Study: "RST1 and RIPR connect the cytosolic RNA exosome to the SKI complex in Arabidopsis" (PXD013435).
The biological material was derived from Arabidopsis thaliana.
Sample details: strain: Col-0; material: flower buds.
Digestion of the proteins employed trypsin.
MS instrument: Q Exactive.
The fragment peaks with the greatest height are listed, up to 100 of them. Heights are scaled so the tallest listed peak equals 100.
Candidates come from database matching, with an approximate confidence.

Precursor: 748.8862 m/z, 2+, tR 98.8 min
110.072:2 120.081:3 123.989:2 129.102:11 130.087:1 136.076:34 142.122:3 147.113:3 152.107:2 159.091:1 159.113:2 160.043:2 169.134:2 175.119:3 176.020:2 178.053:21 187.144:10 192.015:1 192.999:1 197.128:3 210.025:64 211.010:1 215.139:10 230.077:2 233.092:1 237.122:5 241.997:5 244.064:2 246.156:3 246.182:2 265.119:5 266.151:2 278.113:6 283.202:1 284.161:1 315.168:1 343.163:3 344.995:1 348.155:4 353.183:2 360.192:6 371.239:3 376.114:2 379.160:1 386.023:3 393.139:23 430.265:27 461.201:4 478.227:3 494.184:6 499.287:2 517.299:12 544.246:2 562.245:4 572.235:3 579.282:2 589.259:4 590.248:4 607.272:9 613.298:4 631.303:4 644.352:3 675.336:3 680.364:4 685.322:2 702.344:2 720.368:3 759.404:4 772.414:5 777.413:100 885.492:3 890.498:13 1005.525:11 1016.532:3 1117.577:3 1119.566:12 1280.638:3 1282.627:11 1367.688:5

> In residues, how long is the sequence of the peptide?
It has 13 residues.

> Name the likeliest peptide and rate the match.
LTYNDIPYSPSVK (99%)

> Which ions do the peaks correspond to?
129.102 [y1-18], 130.087 [y1-17], 136.076 [Imm-Y], 147.113 [y1], 187.144 [a2], 197.128 [b2-18], 215.139 [b2], 230.077 [int. ND], 237.122 [int. TY-28], 246.182 [y2], 265.119 [int. TY], 266.151 [int. PSV-18], 278.113 [int. YN], 284.161 [int. PSV], 343.163 [int. NDI], 348.155 [int. PYS], 360.192 [b3-18], 379.160 [int. TYN], 393.139 [int. YND], 430.265 [y4], 494.184 [int. TYND], 499.287 [y5-18], 517.299 [y5], 589.259 [b5-18], 590.248 [b5-17], 607.272 [b5], 680.364 [y6], 702.344 [b6-18], 759.404 [y7-18], 777.413 [y7], 890.498 [y8], 1005.525 [y9], 1119.566 [y10], 1282.627 [y11]

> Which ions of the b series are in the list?
b2 and b5.

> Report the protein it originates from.
ABC transporter G family member 26 (ABCG26, Q9LK50), residues 149 to 161; it is shared, with other genes numbering 2.

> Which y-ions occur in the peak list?
y1, y2, y4, y5, y6, y7, y8, y9, y10 and y11.

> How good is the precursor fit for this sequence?
The m/z calculates to 748.8852, so the error is +1.3 ppm.